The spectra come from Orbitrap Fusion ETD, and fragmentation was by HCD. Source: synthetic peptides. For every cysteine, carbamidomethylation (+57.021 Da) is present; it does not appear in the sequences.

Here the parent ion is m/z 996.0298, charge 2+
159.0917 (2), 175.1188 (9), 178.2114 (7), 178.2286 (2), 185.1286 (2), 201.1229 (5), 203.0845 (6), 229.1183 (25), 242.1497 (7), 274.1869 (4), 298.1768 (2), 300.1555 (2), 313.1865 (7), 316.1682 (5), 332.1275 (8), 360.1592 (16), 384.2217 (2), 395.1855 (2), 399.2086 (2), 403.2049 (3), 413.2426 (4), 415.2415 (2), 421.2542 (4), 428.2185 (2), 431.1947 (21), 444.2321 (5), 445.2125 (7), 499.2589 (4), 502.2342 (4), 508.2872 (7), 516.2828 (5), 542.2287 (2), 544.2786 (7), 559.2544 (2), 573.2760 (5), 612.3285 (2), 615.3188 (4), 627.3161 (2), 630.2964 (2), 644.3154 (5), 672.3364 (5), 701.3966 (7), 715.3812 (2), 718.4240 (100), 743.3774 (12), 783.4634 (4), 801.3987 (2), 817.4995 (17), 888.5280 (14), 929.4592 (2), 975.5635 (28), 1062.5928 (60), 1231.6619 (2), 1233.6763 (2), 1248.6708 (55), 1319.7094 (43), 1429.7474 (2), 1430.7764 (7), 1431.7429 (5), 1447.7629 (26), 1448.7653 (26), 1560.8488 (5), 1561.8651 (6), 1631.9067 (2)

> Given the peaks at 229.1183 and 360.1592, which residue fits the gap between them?
For a gap of 131.0409, the match is methionine (M), with residue mass 131.0405.

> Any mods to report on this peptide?
No reportable modification.

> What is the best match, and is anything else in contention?
VEMALQAWSSAVPLSFVR (confidence 99%)

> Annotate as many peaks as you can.
mz,ion
159.0917,W immonium
175.1188,y1
185.1286,int. AL
201.1229,a2
203.0845,int. MA
229.1183,b2
242.1497,int. LQ
274.1869,y2
298.1768,int. PLS
313.1865,int. ALQ
316.1682,int. MAL
332.1275,int. EMA
360.1592,b3
384.2217,int. ALQA
403.2049,a4
421.2542,y3
431.1947,b4
444.2321,int. MALQ
445.2125,int. EMAL
499.2589,int. LQAW
508.2872,y4
516.2828,a5
544.2786,b5
672.3364,b6
701.3966,y6-NH3
715.3812,y13-H2O(2+)
718.4240,y6
743.3774,b7
817.4995,y7
888.5280,y8
929.4592,b8
975.5635,y9
1062.5928,y10
1248.6708,y11
1319.7094,y12
1429.7474,y13-H2O
1447.7629,y13
1448.7653,y13 M+1
1560.8488,y14
1561.8651,y14 M+1

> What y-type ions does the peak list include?
y1, y2, y3, y4, y6, y7, y8, y9, y10, y11, y12, y13 and y14.

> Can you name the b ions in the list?
b2, b3, b4, b5, b6, b7 and b8.

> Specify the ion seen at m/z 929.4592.
It is b8 at m/z 929.4592: the first 8 residues (VEMALQAW), charge 1+.